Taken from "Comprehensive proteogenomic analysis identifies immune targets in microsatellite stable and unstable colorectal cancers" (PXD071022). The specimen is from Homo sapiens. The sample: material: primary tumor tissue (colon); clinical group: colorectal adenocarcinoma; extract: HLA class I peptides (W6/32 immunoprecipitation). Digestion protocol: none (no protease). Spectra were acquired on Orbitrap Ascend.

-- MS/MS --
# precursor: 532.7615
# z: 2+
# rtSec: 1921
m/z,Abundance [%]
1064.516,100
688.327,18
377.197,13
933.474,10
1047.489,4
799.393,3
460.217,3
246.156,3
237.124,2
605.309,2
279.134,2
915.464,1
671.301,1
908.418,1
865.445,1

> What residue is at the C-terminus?
Methionine, i.e. M.

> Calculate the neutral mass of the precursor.
Applying (m/z − 1.00728) × 2 yields 1063.508 Da.

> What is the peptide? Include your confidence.
RSTDLDARM, 99%

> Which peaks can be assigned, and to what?
* 377.197 = y3
* 460.217 = b4
* 605.309 = y5
* 671.301 = b6-NH3
* 688.327 = b6
* 908.418 = y8
* 915.464 = b8
* 1064.516 = precursor

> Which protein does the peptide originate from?
Neurogenic locus notch homolog protein 3 (NOTCH3, Q9UM47), residues 1895 to 1903.

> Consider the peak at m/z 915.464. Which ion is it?
Identity of m/z 915.464: b8 - the first 8 residues (RSTDLDAR), charge 1+.

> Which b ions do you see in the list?
b4, b6 and b8.

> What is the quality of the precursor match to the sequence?
With a calculated m/z of 532.7613, the error comes to +0.4 ppm.